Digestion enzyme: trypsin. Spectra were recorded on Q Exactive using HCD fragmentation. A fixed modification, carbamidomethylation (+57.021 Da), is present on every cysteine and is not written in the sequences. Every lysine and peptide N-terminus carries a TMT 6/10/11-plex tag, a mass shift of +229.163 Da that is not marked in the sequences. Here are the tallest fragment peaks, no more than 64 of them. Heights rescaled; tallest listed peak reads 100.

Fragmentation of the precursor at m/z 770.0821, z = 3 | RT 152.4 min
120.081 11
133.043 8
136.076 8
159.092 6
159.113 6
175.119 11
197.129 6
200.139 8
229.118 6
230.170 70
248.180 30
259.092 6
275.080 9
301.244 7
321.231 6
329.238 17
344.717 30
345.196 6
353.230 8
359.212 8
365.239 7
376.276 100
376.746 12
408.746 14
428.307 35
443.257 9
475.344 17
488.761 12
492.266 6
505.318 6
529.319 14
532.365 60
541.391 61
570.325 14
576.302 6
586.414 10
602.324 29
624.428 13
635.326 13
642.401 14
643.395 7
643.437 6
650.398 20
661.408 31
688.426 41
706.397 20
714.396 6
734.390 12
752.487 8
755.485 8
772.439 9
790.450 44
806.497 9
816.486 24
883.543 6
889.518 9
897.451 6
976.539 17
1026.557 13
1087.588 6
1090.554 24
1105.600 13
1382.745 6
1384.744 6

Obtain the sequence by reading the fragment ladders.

The precursor, m/z 770.0821 with charge state 3+, has neutral mass 2307.224 Da.

y ladder, starting at 19.018 for water plus a proton, read from the C-terminus:
y1 376.276: +357.258 = K(+229.16)
y2 475.344: +99.068 = V
y3 532.365: +57.021 = G
y4 661.408: +129.043 = E
y5 790.450: +129.042 = E
y6 889.518: +99.068 = V
y8 1105.600: +216.082 = a gap consistent with D + T, or E + S
MH+ - last y ion: 1202.63 = an unread stretch

The b ions, taken from the N-terminus, build up from a proton (1.007):
b1 329.238: +328.231 = V with the terminal +229.16
b2 428.307: +99.069 = V
b3 541.391: +113.084 = L/I
b4 688.426: +147.035 = M(+15.99)
b5 816.486: +128.060 = Q
b7 1090.554: +274.068 = a gap consistent with C(+57.02) + N

Across the two ladders, b 1090.554 to the complement of y 1105.600: 113.09 = L/I

What the steps support is VVLM(ox)Q(274.068 Da)L(216.082 Da)VEEGVK; they leave the rest open. L stands for leucine or isoleucine, which have the same mass.

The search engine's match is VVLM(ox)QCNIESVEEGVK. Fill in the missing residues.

274.068: C(cam)N, 274.074 by calculation
216.082: ES, 216.075 by calculation
Its calculated mass is 2307.222 Da, and the precursor gives 2307.224.

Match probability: 99%
Ions assigned: 376.276 y1, 230.170 tag ion, 541.391 b3, 532.365 y3, 790.450 y5, 688.426 b4, 428.307 b2, 661.408 y4, 1090.554 b7, 816.486 b5, 329.238 b1, 475.344 y2, 1026.557 b7-CH4SO, 1105.600 y8, 624.428 b4-CH4SO, 275.080 int CN, 772.439 y5-H2O, 889.518 y6, 752.487 b5-CH4SO, 133.043 immonium C(cam), 643.395 y4-H2O, 301.244 a1, 1087.588 y8-H2O, 229.118 int VE, 259.092 int EE